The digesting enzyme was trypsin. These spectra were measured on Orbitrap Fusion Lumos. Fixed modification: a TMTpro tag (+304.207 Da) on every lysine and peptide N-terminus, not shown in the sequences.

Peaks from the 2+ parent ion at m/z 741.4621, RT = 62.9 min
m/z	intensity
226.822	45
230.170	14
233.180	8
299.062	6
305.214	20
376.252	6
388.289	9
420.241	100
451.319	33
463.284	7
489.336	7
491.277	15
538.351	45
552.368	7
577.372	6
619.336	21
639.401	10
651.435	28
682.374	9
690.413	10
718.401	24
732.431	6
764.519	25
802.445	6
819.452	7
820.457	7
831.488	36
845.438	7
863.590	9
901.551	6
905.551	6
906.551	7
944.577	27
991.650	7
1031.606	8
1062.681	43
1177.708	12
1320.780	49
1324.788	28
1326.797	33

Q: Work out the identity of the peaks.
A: 305.214 [tag ion]; 420.241 [b1]; 451.319 [y1]; 463.284 [a2]; 491.277 [b2]; 538.351 [y2]; 619.336 [b3]; 651.435 [y3]; 690.413 [a4]; 718.401 [b4]; 764.519 [y4]; 831.488 [b5]; 863.590 [y5]; 944.577 [b6]; 991.650 [y6]; 1031.606 [b7]; 1062.681 [y7]

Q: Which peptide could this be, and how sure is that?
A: N[Deamidated]AQVLISK
Estimated probability: 0.99

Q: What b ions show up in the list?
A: b1, b2, b3, b4, b5, b6 and b7.

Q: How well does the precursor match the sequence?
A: The mass error is -0.9 ppm, as the calculated m/z is 741.4628.

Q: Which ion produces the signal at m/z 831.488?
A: What appears at m/z 831.488 is b5, namely the first 5 residues (NAQVL), charge 1+.

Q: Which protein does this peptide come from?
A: Porin (Bd0425, Q6MQN6), residues 61 to 68.